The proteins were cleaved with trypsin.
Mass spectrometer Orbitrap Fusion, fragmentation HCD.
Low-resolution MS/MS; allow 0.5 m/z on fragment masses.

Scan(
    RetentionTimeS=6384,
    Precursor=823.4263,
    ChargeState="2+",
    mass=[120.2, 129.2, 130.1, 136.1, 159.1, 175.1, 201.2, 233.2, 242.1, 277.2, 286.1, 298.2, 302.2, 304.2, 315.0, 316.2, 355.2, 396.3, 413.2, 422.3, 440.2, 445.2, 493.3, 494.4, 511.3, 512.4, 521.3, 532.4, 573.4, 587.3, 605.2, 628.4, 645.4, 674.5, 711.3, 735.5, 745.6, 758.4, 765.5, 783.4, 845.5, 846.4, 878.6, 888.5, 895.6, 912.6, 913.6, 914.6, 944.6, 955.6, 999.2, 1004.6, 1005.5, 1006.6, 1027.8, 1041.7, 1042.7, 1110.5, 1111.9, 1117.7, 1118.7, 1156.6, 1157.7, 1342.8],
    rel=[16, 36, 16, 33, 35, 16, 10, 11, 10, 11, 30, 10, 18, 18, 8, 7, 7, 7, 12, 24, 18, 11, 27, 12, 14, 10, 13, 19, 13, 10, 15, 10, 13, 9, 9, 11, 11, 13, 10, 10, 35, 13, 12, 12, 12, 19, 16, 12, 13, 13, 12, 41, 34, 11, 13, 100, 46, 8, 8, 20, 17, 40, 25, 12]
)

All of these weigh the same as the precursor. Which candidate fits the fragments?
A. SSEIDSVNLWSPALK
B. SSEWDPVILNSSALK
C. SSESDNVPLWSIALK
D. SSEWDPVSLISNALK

D, SSEWDPVSLISNALK. Tally of matched b and y ions: 5 for A, 11 for B, 4 for C and 14 for D.

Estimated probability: 0.99
Fragment annotation: 129.2 = y1-H2O, 159.1 = imm(W), 175.1 = b2, 242.1 = y2-H2O, 286.1 = b3-H2O, 304.2 = b3, 445.2 = y4, 521.3 = y10++, 532.4 = y5, 587.3 = b5-H2O, 605.2 = b5, 628.4 = y6-NH3, 645.4 = y6, 758.4 = y7, 783.4 = b7-H2O, 845.5 = y8, 846.4 = y8 isotope, 888.5 = b8, 944.6 = y9, 1041.7 = y10, 1042.7 = y10 isotope, 1156.6 = y11, 1157.7 = y11 isotope, 1342.8 = y12